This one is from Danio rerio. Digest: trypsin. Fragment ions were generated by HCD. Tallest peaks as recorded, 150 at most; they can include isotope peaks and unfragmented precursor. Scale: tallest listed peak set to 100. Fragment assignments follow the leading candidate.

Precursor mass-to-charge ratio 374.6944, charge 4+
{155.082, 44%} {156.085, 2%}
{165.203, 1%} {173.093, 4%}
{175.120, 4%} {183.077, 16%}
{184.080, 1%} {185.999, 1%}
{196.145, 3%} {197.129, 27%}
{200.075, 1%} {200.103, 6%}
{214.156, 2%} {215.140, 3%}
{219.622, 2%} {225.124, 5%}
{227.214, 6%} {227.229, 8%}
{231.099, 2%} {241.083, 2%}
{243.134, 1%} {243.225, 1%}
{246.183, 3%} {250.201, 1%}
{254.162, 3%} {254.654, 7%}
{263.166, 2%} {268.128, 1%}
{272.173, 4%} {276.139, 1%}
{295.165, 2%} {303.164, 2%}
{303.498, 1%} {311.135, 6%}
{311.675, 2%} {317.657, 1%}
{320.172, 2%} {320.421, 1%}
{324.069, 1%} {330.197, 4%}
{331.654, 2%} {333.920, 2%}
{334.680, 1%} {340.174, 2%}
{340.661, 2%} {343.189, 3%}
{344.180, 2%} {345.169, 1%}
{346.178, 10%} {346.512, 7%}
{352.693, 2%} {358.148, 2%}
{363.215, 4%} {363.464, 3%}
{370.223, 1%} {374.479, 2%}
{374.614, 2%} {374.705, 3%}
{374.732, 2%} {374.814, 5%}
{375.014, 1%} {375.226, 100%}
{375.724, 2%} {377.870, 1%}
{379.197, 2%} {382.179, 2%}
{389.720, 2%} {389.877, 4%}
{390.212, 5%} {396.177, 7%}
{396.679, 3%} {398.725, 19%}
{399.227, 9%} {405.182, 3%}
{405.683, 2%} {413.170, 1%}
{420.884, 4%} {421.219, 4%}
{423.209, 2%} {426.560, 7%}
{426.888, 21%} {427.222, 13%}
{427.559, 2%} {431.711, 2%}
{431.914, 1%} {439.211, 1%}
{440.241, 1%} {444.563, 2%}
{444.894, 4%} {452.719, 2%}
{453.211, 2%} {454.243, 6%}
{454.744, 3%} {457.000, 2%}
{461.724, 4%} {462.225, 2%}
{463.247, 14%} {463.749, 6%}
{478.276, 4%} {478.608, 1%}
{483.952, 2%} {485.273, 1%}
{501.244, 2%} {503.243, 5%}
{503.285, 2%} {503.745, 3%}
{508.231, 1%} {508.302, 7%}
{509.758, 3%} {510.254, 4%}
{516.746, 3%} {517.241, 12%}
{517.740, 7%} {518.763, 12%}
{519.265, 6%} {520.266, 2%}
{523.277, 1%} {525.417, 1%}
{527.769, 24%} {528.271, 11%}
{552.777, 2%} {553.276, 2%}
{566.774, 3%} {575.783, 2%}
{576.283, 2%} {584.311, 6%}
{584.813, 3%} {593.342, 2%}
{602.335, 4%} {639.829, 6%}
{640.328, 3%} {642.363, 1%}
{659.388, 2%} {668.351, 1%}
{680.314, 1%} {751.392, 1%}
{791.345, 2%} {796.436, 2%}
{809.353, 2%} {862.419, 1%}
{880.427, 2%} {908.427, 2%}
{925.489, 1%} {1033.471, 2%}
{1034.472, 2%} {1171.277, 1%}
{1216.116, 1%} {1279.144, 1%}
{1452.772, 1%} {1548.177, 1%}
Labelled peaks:
- y2, 246.18
- y4, 503.29
- y5, 659.39
- y5(2+), 330.20
- y6, 796.44
- y6(2+), 398.73
- y7, 925.49
- y7(2+), 463.25
- y8(2+), 527.77
- y9(2+), 584.31
- y9(3+), 389.88
- y4-H2O, 485.27
- y5-NH3, 642.36
- y6-H2O(2+), 389.72
- y6-NH3(2+), 390.21
- y7-H2O(2+), 454.24
- y8-H2O(2+), 518.76
- y10-NH3(2+), 639.83
- b2-H2O, 183.08
- b3-H2O, 311.14
- a2, 173.09
- internal-EHR, 423.21
- b2-H2O iso1, 184.08
- y6(2+) iso1, 399.23
- y7-H2O(2+) iso1, 454.74
- y7(2+) iso1, 463.75
- y8-H2O(2+) iso1, 519.27
- y8(2+) iso1, 528.27
- y9(2+) iso1, 584.81
- y10-NH3(2+) iso1, 640.33
Likeliest peptide: EAQLEEHREQVK
Probability: 99%
Molecular formula: C62H102N20O23; Calculated monoisotopic mass: 1494.7427 Da; Error: +3.9 ppm; Matched intensity: 26%; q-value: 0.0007; Species: Danio rerio; Measured neutral mass: 1494.748 Da; Residues the ladder does not order: E1-Q3, E9-Q10, V11-K12